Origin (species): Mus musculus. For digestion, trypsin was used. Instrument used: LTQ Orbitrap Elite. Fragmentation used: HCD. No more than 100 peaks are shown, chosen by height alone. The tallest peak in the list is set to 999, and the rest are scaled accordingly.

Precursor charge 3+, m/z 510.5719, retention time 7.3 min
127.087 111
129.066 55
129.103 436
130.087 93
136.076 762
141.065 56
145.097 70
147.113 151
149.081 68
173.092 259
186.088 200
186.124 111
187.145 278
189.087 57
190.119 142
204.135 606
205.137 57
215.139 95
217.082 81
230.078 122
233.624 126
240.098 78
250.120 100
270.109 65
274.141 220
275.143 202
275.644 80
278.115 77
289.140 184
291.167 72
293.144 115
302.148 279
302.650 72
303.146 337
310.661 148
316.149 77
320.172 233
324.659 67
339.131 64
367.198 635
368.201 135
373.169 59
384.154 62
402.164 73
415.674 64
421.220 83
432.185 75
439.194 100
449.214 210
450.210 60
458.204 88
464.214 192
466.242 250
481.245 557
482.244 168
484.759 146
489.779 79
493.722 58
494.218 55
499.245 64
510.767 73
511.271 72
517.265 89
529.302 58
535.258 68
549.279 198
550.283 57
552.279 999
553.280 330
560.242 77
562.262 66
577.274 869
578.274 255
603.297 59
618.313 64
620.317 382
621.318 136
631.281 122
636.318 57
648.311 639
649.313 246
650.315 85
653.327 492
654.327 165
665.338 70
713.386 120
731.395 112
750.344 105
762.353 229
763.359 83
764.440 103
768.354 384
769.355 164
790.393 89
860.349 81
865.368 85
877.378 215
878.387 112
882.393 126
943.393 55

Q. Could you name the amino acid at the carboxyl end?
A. Residue: lysine (K).

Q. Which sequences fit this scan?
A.
- YREQANDTANYGK 99%

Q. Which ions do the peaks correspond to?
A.
* 552.279 = y5
* 577.274 = b4
* 136.076 = Y immonium
* 648.311 = b5
* 367.198 = y3
* 204.135 = y2
* 481.245 = y4
* 653.327 = y6
* 129.103 = y1-H2O
* 768.354 = y7
* 620.317 = a5
* 303.146 = b2-NH3
* 553.280 = y5 M+1
* 173.092 = int(TA)
* 578.274 = b4 M+1
* 649.313 = b5 M+1
* 320.172 = b2
* 762.353 = b6
* 877.378 = b7
* 449.214 = b3
* 186.088 = int(AN)
* 549.279 = a4
* 464.214 = y4-NH3
* 289.140 = b4++
* 482.244 = y4 M+1
* 654.327 = y6 M+1
* 769.355 = y7 M+1
* 147.113 = y1
* 621.318 = a5 M+1
* 368.201 = y3 M+1
* 882.393 = y8
* 631.281 = b5-NH3
* 230.078 = int(ND)
* 878.387 = b7 M+1
* 186.124 = y2-H2O
* 750.344 = y7-H2O
* 439.194 = b7++
* 250.120 = int(NY-CO)
* 130.087 = y1-NH3
* 650.315 = b5 M+2
* 865.368 = y8-NH3
* 763.359 = b6 M+1
* 421.220 = a3
* 860.349 = b7-NH3
* 217.082 = int(DT)
* 278.115 = int(NY)
* 316.149 = b5-NH3++
* 560.242 = b4-NH3
* 432.185 = b3-NH3
* 402.164 = int(ANDT)
* 145.097 = int(TA-CO)
* 324.659 = b5++
* 373.169 = b6-NH3++
* 205.137 = y2 M+1
* 189.087 = int(DT-CO)
* 550.283 = a4 M+1